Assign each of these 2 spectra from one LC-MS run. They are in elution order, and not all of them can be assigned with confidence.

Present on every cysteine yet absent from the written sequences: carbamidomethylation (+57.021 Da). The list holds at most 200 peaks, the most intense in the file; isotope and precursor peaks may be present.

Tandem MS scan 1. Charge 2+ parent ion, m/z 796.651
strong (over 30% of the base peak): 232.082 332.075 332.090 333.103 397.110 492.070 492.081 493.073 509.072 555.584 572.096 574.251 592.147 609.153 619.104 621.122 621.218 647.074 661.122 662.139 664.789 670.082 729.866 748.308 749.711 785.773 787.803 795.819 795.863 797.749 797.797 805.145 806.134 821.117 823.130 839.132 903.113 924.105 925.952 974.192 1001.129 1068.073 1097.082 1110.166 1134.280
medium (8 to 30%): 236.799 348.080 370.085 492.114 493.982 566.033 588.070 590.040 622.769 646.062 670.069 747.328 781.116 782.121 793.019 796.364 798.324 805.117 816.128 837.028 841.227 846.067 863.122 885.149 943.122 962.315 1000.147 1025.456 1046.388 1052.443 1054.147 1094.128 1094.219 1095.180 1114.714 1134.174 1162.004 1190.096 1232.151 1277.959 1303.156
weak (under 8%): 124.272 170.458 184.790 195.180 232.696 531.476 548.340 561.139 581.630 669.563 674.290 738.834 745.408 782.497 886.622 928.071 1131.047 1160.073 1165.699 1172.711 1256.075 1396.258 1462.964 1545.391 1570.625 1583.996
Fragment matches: -
Best hit: unassigned

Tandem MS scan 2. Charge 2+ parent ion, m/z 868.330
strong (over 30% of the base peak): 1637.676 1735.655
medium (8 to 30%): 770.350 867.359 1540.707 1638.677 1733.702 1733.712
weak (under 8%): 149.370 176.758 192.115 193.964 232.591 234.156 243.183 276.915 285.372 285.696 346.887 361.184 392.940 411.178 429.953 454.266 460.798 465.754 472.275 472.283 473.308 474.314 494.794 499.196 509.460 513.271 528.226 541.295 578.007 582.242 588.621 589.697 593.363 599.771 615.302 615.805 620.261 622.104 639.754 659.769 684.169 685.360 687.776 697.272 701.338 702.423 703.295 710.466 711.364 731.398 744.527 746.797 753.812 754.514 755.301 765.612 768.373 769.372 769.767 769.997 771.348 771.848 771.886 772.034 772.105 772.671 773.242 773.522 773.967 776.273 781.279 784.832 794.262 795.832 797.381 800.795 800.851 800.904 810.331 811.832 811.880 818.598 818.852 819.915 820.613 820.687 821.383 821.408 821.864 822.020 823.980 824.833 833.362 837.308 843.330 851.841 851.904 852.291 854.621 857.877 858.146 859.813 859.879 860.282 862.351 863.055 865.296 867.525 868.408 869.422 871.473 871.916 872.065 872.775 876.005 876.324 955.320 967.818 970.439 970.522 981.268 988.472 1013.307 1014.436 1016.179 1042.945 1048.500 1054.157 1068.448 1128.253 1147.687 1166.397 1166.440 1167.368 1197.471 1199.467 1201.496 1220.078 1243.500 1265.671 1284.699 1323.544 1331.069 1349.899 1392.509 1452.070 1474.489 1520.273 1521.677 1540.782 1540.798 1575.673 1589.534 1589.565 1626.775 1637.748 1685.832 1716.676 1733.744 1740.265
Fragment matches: -
Best hit: none found

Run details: Sample: Homo sapiens. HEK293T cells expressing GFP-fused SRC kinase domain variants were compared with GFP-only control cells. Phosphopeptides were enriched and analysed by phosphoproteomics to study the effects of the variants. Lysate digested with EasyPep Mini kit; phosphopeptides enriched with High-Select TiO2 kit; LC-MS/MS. The sample: strain: HEK293T; material: cell lysate; extract: TiO2 phosphopeptide enrichment. The peptides come from proteins digested with trypsin.